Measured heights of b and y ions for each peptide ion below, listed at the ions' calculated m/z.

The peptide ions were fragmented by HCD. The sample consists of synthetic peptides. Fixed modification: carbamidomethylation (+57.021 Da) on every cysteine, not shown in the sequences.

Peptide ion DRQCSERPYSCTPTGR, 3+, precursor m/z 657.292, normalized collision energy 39
175.119|0.683 = y1
232.140|0.074 = y2
272.135|0.341 = b2
333.188|0.080 = y3
400.194|0.138 = b3
430.241|0.655 = y4
466.704|0.377 = b7++
531.289|0.254 = y5
560.225|0.193 = b4
596.762|0.144 = b9++
597.788|0.335 = y10++
640.278|0.211 = b10++
647.257|0.226 = b5
662.309|0.160 = y11++
691.319|0.513 = y6
705.825|0.359 = y12++
720.293|0.277 = b11++
770.817|0.254 = b12++
776.299|0.298 = b6
778.351|0.712 = y7
785.840|0.426 = y13++
819.343|0.120 = b13++
849.870|0.507 = y14++
869.867|0.116 = b14++
898.378|0.158 = b15++
941.415|0.354 = y8
1038.467|1.000 = y9

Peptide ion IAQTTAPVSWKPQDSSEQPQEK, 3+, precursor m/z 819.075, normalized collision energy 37
147.113|0.073 = y1
185.128|0.038 = b2
276.155|0.157 = y2
313.187|0.046 = b3
404.214|0.067 = y3
414.235|0.025 = b4
501.267|1.000 = y4
515.282|0.026 = b5
629.325|0.058 = y5
636.789|0.043 = y11++
700.836|0.081 = y12++
758.368|0.039 = y6
837.392|0.044 = y14++
845.400|0.045 = y7
886.926|0.017 = y15++
932.432|0.118 = y8
935.453|0.074 = y16++
1021.495|0.017 = y18++
1047.459|0.073 = y9
1175.517|0.034 = y10
1272.570|0.593 = y11
1400.665|0.092 = y12
1673.777|0.030 = y14

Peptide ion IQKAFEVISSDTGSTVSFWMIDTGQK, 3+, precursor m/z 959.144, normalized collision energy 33
147.113|0.208 = y1
242.150|0.284 = b2
275.171|0.096 = y2
332.193|0.371 = y3
370.245|0.100 = b3
433.241|0.810 = y4
441.282|0.145 = b4
548.267|0.745 = y5
661.352|0.661 = y6
717.393|0.208 = b6
792.392|0.743 = y7
816.461|0.383 = b7
929.545|0.285 = b8
978.471|0.816 = y8
1125.540|0.491 = y9
1212.572|1.000 = y10
1311.640|0.250 = y11

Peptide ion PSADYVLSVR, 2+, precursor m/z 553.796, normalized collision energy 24
175.119|0.106 = y1
185.092|0.620 = b2
256.129|0.220 = b3
274.187|0.051 = y2
361.219|0.338 = y3
371.156|0.597 = b4
474.303|0.418 = y4
534.219|0.264 = b5
573.372|0.654 = y5
633.288|0.226 = b6
736.435|0.633 = y6
746.372|0.109 = b7
833.404|0.020 = b8
851.462|0.531 = y7
922.499|1.000 = y8
932.472|0.018 = b9
1009.531|0.990 = y9

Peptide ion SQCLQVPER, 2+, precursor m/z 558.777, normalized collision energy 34
175.119|0.167 = y1
216.098|0.408 = b2
304.162|0.018 = y2
376.129|0.223 = b3
401.214|0.667 = y3
451.232|0.010 = y7++
489.213|0.040 = b4
500.283|0.345 = y4
617.271|0.021 = b5
628.341|0.489 = y5
716.340|0.010 = b6
741.425|0.439 = y6
901.456|1.000 = y7

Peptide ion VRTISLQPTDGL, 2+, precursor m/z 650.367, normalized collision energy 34
132.102|0.084 = y1
189.123|0.096 = y2
256.177|0.023 = b2
304.150|0.114 = y3
335.716|0.011 = b6++
357.224|0.021 = b3
399.745|0.016 = b7++
405.198|0.099 = y4
448.272|0.007 = b8++
470.309|0.061 = b4
498.795|0.003 = b9++
502.251|0.499 = y5
557.341|0.103 = b5
584.820|0.005 = b11++
630.309|0.010 = y6
670.425|0.221 = b6
798.483|1.000 = b7
895.536|0.003 = b8
996.584|0.065 = b9
1111.611|0.062 = b10
1168.632|0.035 = b11

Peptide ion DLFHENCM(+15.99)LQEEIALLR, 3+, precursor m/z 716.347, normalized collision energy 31
175.119|0.246 = y1
229.118|0.114 = b2
288.203|0.175 = y2
401.287|0.196 = y3
458.685|0.147 = b7++
472.324|0.583 = y4
513.246|0.054 = b4
532.202|0.161 = b8++
585.408|0.430 = y5
642.288|0.051 = b5
714.451|0.426 = y6
756.331|0.180 = b6
843.493|1.000 = y7
916.362|0.197 = b7
971.552|0.401 = y8
1063.397|0.417 = b8
1084.636|0.112 = y9
1176.481|0.175 = b9

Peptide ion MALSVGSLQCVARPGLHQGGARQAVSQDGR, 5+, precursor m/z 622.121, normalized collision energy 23
203.085|1.000 = b2
232.140|0.204 = y2
316.169|0.449 = b3
403.201|0.202 = b4
475.226|0.055 = y4
489.578|0.033 = y14+++
502.269|0.105 = b5
559.291|0.033 = b6
562.258|0.023 = y5
578.631|0.039 = y17+++
601.305|0.114 = y12++
630.665|0.088 = y18+++
654.344|0.144 = y19+++
655.005|0.077 = b19+++
665.335|0.098 = y13++
687.355|0.141 = b13++
687.367|0.141 = y20+++
740.710|0.271 = y21+++
783.396|0.315 = y22+++
792.411|0.152 = b23+++
821.091|0.151 = y23+++
850.102|0.103 = y24+++
867.443|0.062 = y17++
869.109|0.758 = y25+++
902.132|0.144 = y26+++
931.142|0.153 = y27+++

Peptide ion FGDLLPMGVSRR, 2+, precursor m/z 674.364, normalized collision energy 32
175.119|0.279 = y1
205.097|0.026 = b2
320.124|0.632 = b3
401.721|0.708 = y7++
433.208|0.290 = b4
458.263|0.145 = y8++
514.805|1.000 = y9++
546.292|0.095 = b5
572.319|0.111 = y10++
574.342|0.059 = y5
600.830|0.064 = y11++
705.382|0.060 = y6
802.435|0.639 = y7
915.519|0.087 = y8
1173.609|0.086 = b11

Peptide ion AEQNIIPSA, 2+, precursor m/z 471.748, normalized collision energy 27
177.087|0.084 = y2
201.087|0.122 = b2
274.140|1.000 = y3
329.146|0.070 = b3
387.224|0.193 = y4
443.188|0.101 = b4
556.273|0.398 = b5
669.357|0.153 = b6